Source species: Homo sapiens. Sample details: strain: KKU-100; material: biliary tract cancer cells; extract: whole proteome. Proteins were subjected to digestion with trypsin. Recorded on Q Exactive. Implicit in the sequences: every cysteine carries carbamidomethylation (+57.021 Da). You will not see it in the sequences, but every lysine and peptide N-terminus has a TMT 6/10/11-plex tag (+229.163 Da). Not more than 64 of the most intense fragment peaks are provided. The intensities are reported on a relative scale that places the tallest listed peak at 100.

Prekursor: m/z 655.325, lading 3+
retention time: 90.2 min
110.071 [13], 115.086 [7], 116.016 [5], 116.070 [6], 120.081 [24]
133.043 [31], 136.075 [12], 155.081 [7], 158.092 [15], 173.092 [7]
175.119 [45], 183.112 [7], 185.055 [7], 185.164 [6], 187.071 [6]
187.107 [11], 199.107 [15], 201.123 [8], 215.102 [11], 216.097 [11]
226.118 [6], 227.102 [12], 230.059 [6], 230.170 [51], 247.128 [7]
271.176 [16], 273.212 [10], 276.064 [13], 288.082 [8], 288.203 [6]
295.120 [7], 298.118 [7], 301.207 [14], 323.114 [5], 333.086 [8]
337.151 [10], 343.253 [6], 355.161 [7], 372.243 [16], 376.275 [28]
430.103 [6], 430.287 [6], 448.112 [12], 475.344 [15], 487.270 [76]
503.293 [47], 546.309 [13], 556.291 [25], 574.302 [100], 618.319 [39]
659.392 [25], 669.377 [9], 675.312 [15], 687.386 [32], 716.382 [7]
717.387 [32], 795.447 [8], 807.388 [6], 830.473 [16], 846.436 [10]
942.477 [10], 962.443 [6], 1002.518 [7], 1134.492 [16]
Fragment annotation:
* 175.119 = y(1) +R
* 288.203 = y(2) +I
* 503.293 = y(4) +SQ
* 618.319 = y(5) +D
* 717.387 = y(6) +V
* 830.473 = y(7) +L
* 1002.518 = y(9) +GD
* 301.207 = b(1) +A
* 372.243 = b(2) +A
* 487.270 = b(3) +D
* 574.302 = b(4) +S
* 687.386 = b(5) +I
* 962.443 = b(7) +CD
* 1134.492 = b(9) +GD
* 158.092 = y(1)-NH3
* 271.176 = y(2)-NH3
* 556.291 = b(4)-H2O
* 669.377 = b(5)-H2O
* 273.212 = a(1)
* 546.309 = a(4)
* 659.392 = a(5)
* 183.112 = int(SI-H2O)
* 187.071 = int(AD)
* 187.107 = int(VD-CO)
* 201.123 = int(SI)
* 215.102 = int(VD)
* 216.097 = int(SQ)
* 276.064 = int(CD)
* 288.082 = int(DGD)
* 333.086 = int(CDG)
* 448.112 = int(CDGD)
* 133.043 = immonium C(cam)
* 230.170 = whole tag
Potential peptides: {"AADSICDGDLVDSQIR": "99%"}
PTMs: only the fixed ones; Chemical formula: C77[13C]4H135N22[15N]O31S; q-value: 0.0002; Protein: Replication factor C subunit 1 (RFC1, P35251); Residues: 911-926; Taxon: Homo sapiens; Order not fixed by the main ion series: C6-D7, G8-D9, S13-Q14